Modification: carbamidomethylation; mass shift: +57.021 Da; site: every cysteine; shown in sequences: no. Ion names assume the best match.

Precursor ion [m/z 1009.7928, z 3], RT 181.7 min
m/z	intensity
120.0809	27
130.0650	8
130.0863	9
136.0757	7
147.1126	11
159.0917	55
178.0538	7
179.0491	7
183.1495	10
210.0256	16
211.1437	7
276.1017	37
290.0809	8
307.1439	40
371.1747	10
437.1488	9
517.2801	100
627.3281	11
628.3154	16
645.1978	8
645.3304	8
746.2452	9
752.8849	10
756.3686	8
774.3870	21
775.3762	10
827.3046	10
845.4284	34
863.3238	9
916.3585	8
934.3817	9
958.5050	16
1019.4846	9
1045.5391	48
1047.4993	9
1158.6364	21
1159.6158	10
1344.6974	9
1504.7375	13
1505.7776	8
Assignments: y1 147.1126 | y2 307.1439 | y4 517.2801 | y5 645.3304 | y6 774.3870 | y7 845.4284 | y8 958.5050 | y9 1045.5391 | y10 1158.6364 | y11 1344.6974 | y17++ 1047.4993 | b8 863.3238 | b9 934.3817 | y1-NH3 130.0863 | y5-NH3 628.3154 | y6-H2O 756.3686 | b6-H2O 645.1978 | b7-H2O 746.2452 | b9-H2O 916.3585 | internal PI-CO 183.1495 | internal PI 211.1437 | internal CE 290.0809 | internal PIC 371.1747 | internal CEF 437.1488 | Imm-F 120.0809 | Imm-W 159.0917
Candidates, best first: {"TTDDDDTVALEACEFWLSLAEQPICK": "high"}
Modifications: only the fixed ones
Molecular formula: C130H199N31O48S2
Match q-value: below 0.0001
From protein: Importin N-terminal domain-containing protein (DPMN_081712, A0A9D3Y6T4)
Precursor neutral mass: 3026.357 Da
Order taken from the database: T1-V8, L10-F15, P23-I24

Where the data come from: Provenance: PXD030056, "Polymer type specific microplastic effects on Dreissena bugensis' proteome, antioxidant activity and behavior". The sample was obtained from Dreissena rostriformis bugensis. The sample: material: digestive gland. The digestion used trypsin. Measurements were performed with Q Exactive HF-X as the instrument.